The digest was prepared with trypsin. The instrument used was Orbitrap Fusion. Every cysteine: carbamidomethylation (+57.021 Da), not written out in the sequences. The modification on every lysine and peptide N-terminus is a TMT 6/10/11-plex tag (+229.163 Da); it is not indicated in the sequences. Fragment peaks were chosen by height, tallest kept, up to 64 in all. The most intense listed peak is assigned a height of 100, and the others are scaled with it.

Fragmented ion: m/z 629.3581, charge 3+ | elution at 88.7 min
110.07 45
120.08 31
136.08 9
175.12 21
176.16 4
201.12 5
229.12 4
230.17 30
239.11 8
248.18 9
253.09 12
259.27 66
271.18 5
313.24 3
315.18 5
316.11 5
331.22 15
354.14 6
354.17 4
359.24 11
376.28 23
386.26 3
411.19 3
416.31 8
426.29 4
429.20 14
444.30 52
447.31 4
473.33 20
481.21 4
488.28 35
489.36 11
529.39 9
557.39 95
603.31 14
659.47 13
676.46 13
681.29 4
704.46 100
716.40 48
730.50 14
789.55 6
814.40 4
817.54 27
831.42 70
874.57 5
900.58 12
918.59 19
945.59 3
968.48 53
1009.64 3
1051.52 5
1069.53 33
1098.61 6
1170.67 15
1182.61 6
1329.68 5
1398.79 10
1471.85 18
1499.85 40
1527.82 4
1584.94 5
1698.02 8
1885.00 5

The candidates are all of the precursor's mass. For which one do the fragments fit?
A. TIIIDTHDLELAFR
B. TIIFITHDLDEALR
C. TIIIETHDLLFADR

Option B. Matching b and y ions: 5 for A, 19 for B and 6 for C.

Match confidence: very high, 99%
Ion assignments: 110.07 = Imm-H, 120.08 = Imm-F, 175.12 = y1+, 201.12 = int. DL-CO, 229.12 = int. DL, 230.17 = tag ion, 239.11 = int. TH, 253.09 = int. HD, 271.18 = y2-NH3+, 316.11 = int. DEA, 331.22 = b1+, 354.14 = int. THD, 359.24 = y3+, 416.31 = a2+, 426.29 = b2-H2O+, 429.20 = int. LDEA, 444.30 = b2+, 481.21 = int. HDLD, 488.28 = y4+, 529.39 = a3+, 557.39 = b3+, 603.31 = y5+, 676.46 = a4+, 704.46 = b4+, 716.40 = y6+, 789.55 = a5+, 814.40 = y7-NH3+, 817.54 = b5+, 831.42 = y7+, 900.58 = b6-H2O+, 918.59 = b6+, 968.48 = y8+, 1051.52 = y9-H2O+, 1069.53 = y9+, 1170.67 = b8+, 1182.61 = y10+, 1329.68 = y11+, 1398.79 = b10+, 1527.82 = b11+